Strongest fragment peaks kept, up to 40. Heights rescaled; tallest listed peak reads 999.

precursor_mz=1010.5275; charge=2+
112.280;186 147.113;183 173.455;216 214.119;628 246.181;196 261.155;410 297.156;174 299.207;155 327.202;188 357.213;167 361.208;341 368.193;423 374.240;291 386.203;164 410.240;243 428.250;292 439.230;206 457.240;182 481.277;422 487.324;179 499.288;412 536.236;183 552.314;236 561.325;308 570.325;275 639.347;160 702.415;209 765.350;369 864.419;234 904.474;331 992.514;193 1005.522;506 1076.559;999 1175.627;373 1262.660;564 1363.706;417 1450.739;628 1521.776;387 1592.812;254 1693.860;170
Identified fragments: 147.113 = y1 | 214.119 = b3 | 261.155 = y2 | 299.207 = a4 | 327.202 = b4 | 357.213 = y3-NH3 | 374.240 = y3 | 410.240 = b5-H2O | 428.250 = b5 | 481.277 = b6-H2O | 487.324 = y4 | 499.288 = b6 | 552.314 = b7-H2O | 570.325 = b7 | 639.347 = b8-H2O | 702.415 = y6 | 904.474 = y8 | 1005.522 = y9 | 1076.559 = y10 | 1175.627 = y11 | 1262.660 = y12 | 1363.706 = y13 | 1450.739 = y14 | 1521.776 = y15 | 1592.812 = y16 | 1693.860 = y17
Proposed peptide: AAALTAASTSVATSDNTLINK
Reliability: 99%
Alternative assignments: none
Modifications: none; Elemental formula: C84H146N24O33; Theoretical neutral mass: 2019.0484 Da; Error: -3.9 ppm; Intensity explained: 73%; Cleavages seen: 16 of 20; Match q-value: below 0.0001; Source protein: Molybdopterin oxidoreductase, chain A (SMUL_0274, A0AA86AIZ4); Residues: 22-42; Species: Sulfurospirillum multivorans; Order taken from the database: S14-D15, N16-T17

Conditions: Organisms in this study: Sulfurospirillum multivorans and Sulfurospirillum cavolei NBRC 109482. Sample conditions: material: cells; extract: crude extract, short SDS gel cleanup. Enzymatic digestion was performed using trypsin. Mass spectrometer: Orbitrap Fusion. Fragmentation method: HCD.